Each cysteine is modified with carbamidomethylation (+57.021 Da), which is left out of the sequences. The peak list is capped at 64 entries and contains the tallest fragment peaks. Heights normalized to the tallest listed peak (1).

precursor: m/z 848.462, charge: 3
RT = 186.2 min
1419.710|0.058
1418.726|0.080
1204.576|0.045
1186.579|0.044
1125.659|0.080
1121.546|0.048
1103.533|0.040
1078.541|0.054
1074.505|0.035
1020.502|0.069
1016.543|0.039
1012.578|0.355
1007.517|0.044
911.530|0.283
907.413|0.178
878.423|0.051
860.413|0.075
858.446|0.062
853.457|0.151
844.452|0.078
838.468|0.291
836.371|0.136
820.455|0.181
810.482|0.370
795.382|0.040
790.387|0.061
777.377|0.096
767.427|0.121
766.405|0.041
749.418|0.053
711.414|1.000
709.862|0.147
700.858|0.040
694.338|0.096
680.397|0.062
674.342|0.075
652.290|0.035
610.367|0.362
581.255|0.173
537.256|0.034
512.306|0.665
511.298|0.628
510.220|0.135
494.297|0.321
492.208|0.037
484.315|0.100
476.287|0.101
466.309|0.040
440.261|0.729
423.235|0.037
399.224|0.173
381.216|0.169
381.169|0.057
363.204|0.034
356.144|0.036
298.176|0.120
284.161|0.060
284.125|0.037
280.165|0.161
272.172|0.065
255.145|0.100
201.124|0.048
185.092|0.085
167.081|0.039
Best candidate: PSLTLPASAPGPEEALTTVTVAPAPR
Estimated confidence: secure, 99%
Modified residues: none
Chemical formula: C113H187N29O37
Share of listed intensity explained: 79%
From protein: Protein PRRC2A (PRRC2A, P48634)
Position in protein: 1275-1300
Organism: Homo sapiens
Residues whose order the peaks leave open: P1-S2, P6-A7, P10-A15, P23-A24, P25-R26
Marked peaks:
1419.710|0.058 <none>
1418.726|0.080 <b15>
1204.576|0.045 <none>
1186.579|0.044 <none>
1125.659|0.080 <y11>
1121.546|0.048 <none>
1103.533|0.040 <none>
1078.541|0.054 <none>
1074.505|0.035 <none>
1020.502|0.069 <none>
1016.543|0.039 <y21^2>
1012.578|0.355 <y10>
1007.517|0.044 <none>
911.530|0.283 <y9>
907.413|0.178 <none>
878.423|0.051 <none>
860.413|0.075 <none>
858.446|0.062 <none>
853.457|0.151 <y17^2>
844.452|0.078 <y17-18^2>
838.468|0.291 <b9>
836.371|0.136 <none>
820.455|0.181 <b9-18>
810.482|0.370 <y8>
795.382|0.040 <none>
790.387|0.061 <none>
777.377|0.096 <none>
767.427|0.121 <b8>
766.405|0.041 <none>
749.418|0.053 <b8-18>
711.414|1.000 <y7>
709.862|0.147 <none>
700.858|0.040 <none>
694.338|0.096 <none>
680.397|0.062 <b7>
674.342|0.075 <none>
652.290|0.035 <none>
610.367|0.362 <y6>
581.255|0.173 <internal PGPEEA>
537.256|0.034 <none>
512.306|0.665 <b5>
511.298|0.628 <y5>
510.220|0.135 <internal PGPEE>
494.297|0.321 <b5-18>
492.208|0.037 <none>
484.315|0.100 <a5>
476.287|0.101 <none>
466.309|0.040 <none>
440.261|0.729 <y4>
423.235|0.037 <y4-17>
399.224|0.173 <b4>
381.216|0.169 <b4-18>
381.169|0.057 <none>
363.204|0.034 <none>
356.144|0.036 <internal PEE>
298.176|0.120 <b3>
284.161|0.060 <none>
284.125|0.037 <internal GPE>
280.165|0.161 <b3-18>
272.172|0.065 <y2>
255.145|0.100 <y2-17>
201.124|0.048 <internal SL>
185.092|0.085 <b2>
167.081|0.039 <b2-18>

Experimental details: Origin (species): Homo sapiens. Recorded for this sample: material: colorectal tissue, microdissected cells (FFPE); clinical group: adenoma. Proteolytic enzyme: trypsin. Which fragmentation method? HCD.